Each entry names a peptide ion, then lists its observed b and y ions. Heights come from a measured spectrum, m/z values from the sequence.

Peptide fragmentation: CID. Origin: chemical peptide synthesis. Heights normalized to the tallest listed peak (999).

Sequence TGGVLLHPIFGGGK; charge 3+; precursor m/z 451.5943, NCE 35
131.081	8	y3 2+
147.113	2	y1
159.076	78	b2
204.134	1	y2
216.098	68	b3
233.126	1	y5 2+
261.156	3	y3
289.668	1	y6 2+
315.166	101	b4
318.177	4	y4
338.195	110	y7 2+
339.700	36	b7 2+
388.227	1	b8 2+
406.724	78	y8 2+
428.250	38	b5
444.769	3	b9 2+
463.266	80	y9 2+
465.246	19	y5
518.303	2	b10 2+
519.808	474	y10 2+
541.334	6	b6
546.814	1	b11 2+
569.343	85	y11 2+
575.324	1	b12 2+
578.330	11	y6
597.853	999	y12 2+
603.835	3	b13 2+
626.364	490	y13 2+
675.382	144	y7
678.393	23	b7
812.441	27	y8
888.530	1	b9
925.525	4	y9
1035.599	1	b10
1038.609	1	y10

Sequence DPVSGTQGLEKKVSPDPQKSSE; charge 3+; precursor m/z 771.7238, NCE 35
235.092	7	y2
312.155	74	b3
322.124	6	y3
338.169	5	y6 2+
399.187	44	b4
444.209	22	y8 2+
450.219	31	y4
456.209	11	b5
487.725	18	y9 2+
537.259	5	y10 2+
557.257	20	b6
578.278	19	y5
601.307	64	y11 2+
620.830	51	b12 2+
665.354	101	y12 2+
670.364	149	b13 2+
675.331	468	y6
685.315	58	b7
713.880	231	b14 2+
729.875	55	y13 2+
742.337	32	b8
762.407	182	b15 2+
786.417	10	y14 2+
790.358	36	y7
814.928	45	y15 2+
819.920	513	b16 2+
855.421	32	b9
868.447	12	b17 2+
878.957	15	y16 2+
887.411	133	y8
929.481	92	y17 2+
932.476	67	b18 2+
957.992	411	y18 2+
974.443	134	y9
984.463	55	b10
996.523	110	b19 2+
1001.508	999	y19 2+
1040.039	11	b20 2+
1051.042	246	y20 2+
1073.511	35	y10
1083.556	40	b21 2+
1099.569	8	y21 2+
1112.558	21	b11
1201.606	12	y11
1240.653	19	b12
1329.701	14	y12
1339.722	8	b13
1426.754	5	b14
1458.743	3	y13
1523.806	1	b15
1638.833	5	b16

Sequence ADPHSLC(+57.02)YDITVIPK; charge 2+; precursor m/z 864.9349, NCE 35
244.166	7	y2
284.124	1	b3
357.250	14	y3
391.169	1	b7 2+
393.242	4	y7 2+
421.183	10	b4
456.318	6	y4
508.215	11	b5
530.214	4	b9 2+
554.789	4	y9 2+
557.366	15	y5
611.331	3	y10 2+
621.299	17	b6
637.280	6	b11 2+
670.450	21	y6
686.814	6	b12 2+
723.376	20	y12 2+
743.356	15	b13 2+
771.903	999	y13 2+
781.330	9	b7
785.477	12	y7
791.882	17	b14 2+
829.416	20	y14 2+
944.393	6	b8
948.540	21	y8
1059.420	10	b9
1108.571	31	y9
1172.504	9	b10
1221.655	20	y10
1273.552	7	b11
1308.687	40	y11
1372.620	17	b12
1445.746	3	y12
1485.704	51	b13
1582.757	19	b14

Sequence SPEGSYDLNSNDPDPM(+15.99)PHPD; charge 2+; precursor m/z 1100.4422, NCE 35
314.135	2	b3
368.156	8	y3
371.156	8	b4
458.188	17	b5
465.209	105	y4
612.245	5	y5
619.243	4	y11 2+
621.251	32	b6
676.265	6	y12 2+
709.297	991	y6
732.807	5	y13 2+
736.278	125	b7
790.320	9	y14 2+
824.324	37	y7
849.362	99	b8
871.852	12	y15 2+
915.368	4	y16 2+
921.377	999	y8
943.879	58	y17 2+
963.405	71	b9
985.397	245	b18 2+
1008.400	50	y18 2+
1033.923	333	b19 2+
1036.404	194	y9
1050.438	90	b10
1056.926	156	y19 2+
1150.447	83	y10
1164.480	56	b11
1237.479	209	y11
1279.507	891	b12
1351.522	284	y12
1376.560	4	b13
1464.606	152	y13
1491.587	664	b14
1579.633	121	y14
1588.640	1	b15
1735.675	47	b16
1742.696	35	y15
1829.728	10	y16
1886.750	21	y17
1969.787	8	b18

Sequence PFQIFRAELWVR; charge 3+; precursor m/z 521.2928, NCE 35
175.119	8	y1
245.128	89	b2
274.187	4	y2
287.179	5	y4 2+
351.700	1	y5 2+
373.187	79	b3
387.219	3	y6 2+
395.224	30	b6 2+
430.742	5	b7 2+
460.267	34	y3
465.269	29	y7 2+
486.271	25	b4
495.264	40	b8 2+
538.804	136	y8 2+
551.806	16	b9 2+
573.351	41	y4
595.346	274	y9 2+
633.340	4	b5
644.846	12	b10 2+
659.375	999	y10 2+
694.380	5	b11 2+
702.393	16	y5
732.909	414	y11 2+
773.430	21	y6
789.441	2	b6
860.478	2	b7
929.532	1	y7
989.520	3	b8
1076.600	1	y8
1102.604	4	b9
1288.684	1	b10

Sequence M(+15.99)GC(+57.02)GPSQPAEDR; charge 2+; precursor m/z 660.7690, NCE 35
205.064	8	b2
290.146	82	y2
358.172	20	y6 2+
365.095	100	b3
419.188	50	y3
422.116	46	b4
450.215	13	y8 2+
478.725	25	y9 2+
490.226	20	y4
519.169	11	b5
558.741	144	y10 2+
587.251	999	y11 2+
587.278	999	y5
606.201	76	b6
715.337	80	y6
734.260	250	b7
802.369	21	y7
831.312	12	b8
899.422	206	y8
902.349	29	b9
956.443	292	y9
1031.392	76	b10
1116.474	17	y10
1146.419	36	b11
1173.495	9	y11

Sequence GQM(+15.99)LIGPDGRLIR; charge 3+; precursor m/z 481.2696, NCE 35
175.119	12	y1
186.087	81	b2
201.147	6	y3 2+
279.198	5	y4 2+
288.203	4	y2
307.708	165	y5 2+
333.123	81	b3
401.287	5	y3
413.748	119	y7 2+
442.259	677	y8 2+
446.207	119	b4
498.801	263	y9 2+
555.343	220	y10 2+
559.291	184	b5
577.803	7	b11 2+
614.410	22	y5
616.312	40	b6
628.861	999	y11 2+
692.890	7	y12 2+
713.365	3	b7
729.437	2	y6
826.489	1	y7
828.392	13	b8
996.595	2	y9
1154.599	1	b11

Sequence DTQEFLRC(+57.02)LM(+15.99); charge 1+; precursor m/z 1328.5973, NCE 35
439.168	6	y3
474.183	9	b4
595.269	6	y4
621.251	22	b5
708.353	13	y5
734.336	35	b6
855.422	112	y6
890.437	147	b7
984.464	15	y7
1050.467	78	b8
1112.523	18	y8
1163.551	293	b9
1213.570	999	y9

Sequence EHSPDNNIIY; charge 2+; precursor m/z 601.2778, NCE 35
182.081	87	y1
267.109	3	b2
295.165	276	y2
354.141	8	b3
397.657	7	b7 2+
408.249	8	y3
451.194	11	b4
454.199	322	b8 2+
510.741	999	b9 2+
522.292	8	y4
566.221	11	b5
636.335	4	y5
680.263	8	b6
751.362	3	y6
794.306	34	b7
848.415	12	y7
907.390	608	b8
935.447	4	y8
1020.474	276	b9

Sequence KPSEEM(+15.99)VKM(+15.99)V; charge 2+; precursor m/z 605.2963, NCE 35
226.155	160	b2
265.122	375	y2
313.187	10	b3
320.164	2	y5 2+
359.657	2	b6 2+
393.217	144	y3
409.192	1	b7 2+
442.230	75	b4
449.206	5	y7 2+
473.239	94	b8 2+
492.285	70	y4
492.722	15	y8 2+
541.249	638	y9 2+
546.757	538	b9 2+
571.272	82	b5
639.320	74	y5
718.308	51	b6
768.363	62	y6
817.376	327	b7
897.406	49	y7
945.471	999	b8
984.438	167	y8
1081.490	170	y9

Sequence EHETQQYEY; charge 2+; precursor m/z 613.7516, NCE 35
182.081	139	y1
249.103	16	b4 2+
267.109	24	b2
311.124	131	y2
313.132	4	b5 2+
377.162	15	b6 2+
396.151	37	b3
458.693	215	b7 2+
474.187	234	y3
497.199	87	b4
523.215	999	b8 2+
549.230	34	y8 2+
602.246	155	y4
625.258	137	b5
730.304	36	y5
753.316	454	b6
831.352	14	y6
916.380	552	b7
960.395	12	y7
1045.422	647	b8
1097.453	3	y8

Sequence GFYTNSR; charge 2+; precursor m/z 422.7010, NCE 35
175.119	35	y1
205.097	298	b2
239.124	7	y4 2+
262.151	79	y2
320.656	349	y5 2+
368.160	179	b3
376.194	144	y3
394.190	999	y6 2+
469.208	88	b4
477.242	355	y4
583.251	231	b5
640.305	993	y5
670.283	19	b6
787.373	38	y6

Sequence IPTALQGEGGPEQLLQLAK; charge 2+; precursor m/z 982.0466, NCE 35
312.192	16	b3
331.234	63	y3
383.229	131	b4
459.293	119	y4
496.313	95	b5
520.311	4	y9 2+
572.377	144	y5
577.332	2	y11 2+
624.372	266	b6
641.854	2	y12 2+
681.393	65	b7
685.461	108	y6
734.394	46	y14 2+
790.936	73	y15 2+
810.436	345	b8
813.519	123	y7
826.454	41	y16 2+
867.457	172	b9
876.978	31	y17 2+
924.479	151	b10
925.505	506	y18 2+
942.562	64	y8
1021.531	70	b11
1039.615	296	y9
1096.636	382	y10
1150.574	81	b12
1153.658	785	y11
1278.632	106	b13
1282.700	187	y12
1339.722	999	y13
1391.717	115	b14
1467.780	292	y14
1504.801	169	b15
1580.864	120	y15
1632.859	93	b16
1651.901	40	y16
1745.943	82	b17
1752.949	47	y17
1816.980	33	b18

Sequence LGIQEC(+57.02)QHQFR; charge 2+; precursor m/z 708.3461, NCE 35
284.197	89	b3
322.187	378	y2
358.185	55	y5 2+
412.255	121	b4
438.201	91	y6 2+
450.246	999	y3
541.298	130	b5
547.756	13	b9 2+
566.751	311	y8 2+
587.305	667	y4
621.290	305	b10 2+
623.293	583	y9 2+
651.804	596	y10 2+
701.329	158	b6
715.363	151	y5
829.387	136	b7
875.394	888	y6
966.446	446	b8
1004.437	928	y7
1094.505	438	b9
1132.495	285	y8
1241.573	513	b10
1245.579	67	y9
1302.601	7	y10